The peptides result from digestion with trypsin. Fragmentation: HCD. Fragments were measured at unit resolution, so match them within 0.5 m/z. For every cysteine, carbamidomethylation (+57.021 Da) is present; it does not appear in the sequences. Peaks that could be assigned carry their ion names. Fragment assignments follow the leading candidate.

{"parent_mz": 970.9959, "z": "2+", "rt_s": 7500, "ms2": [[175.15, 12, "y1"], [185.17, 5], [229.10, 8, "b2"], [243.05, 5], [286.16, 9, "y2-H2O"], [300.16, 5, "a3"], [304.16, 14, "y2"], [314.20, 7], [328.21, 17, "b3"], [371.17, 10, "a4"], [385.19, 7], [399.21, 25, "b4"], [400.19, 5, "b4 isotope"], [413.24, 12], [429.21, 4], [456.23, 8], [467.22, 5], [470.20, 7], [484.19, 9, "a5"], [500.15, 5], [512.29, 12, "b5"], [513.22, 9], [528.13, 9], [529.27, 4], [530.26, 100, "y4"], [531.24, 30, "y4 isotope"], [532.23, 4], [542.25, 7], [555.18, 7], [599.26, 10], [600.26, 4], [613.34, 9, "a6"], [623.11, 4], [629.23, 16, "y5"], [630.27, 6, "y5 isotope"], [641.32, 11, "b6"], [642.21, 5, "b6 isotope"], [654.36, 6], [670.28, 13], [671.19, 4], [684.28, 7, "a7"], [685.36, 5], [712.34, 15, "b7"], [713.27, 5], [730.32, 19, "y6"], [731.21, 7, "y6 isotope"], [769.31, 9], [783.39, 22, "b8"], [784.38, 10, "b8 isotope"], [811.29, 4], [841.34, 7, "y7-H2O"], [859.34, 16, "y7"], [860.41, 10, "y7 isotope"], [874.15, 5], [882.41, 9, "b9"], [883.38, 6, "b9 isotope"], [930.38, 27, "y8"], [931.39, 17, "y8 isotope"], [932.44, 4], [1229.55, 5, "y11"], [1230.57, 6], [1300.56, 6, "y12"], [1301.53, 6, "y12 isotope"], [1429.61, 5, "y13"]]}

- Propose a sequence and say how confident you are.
  LDVALEAAVEAETVPEER
How sure: secure, 99%
Also possible: -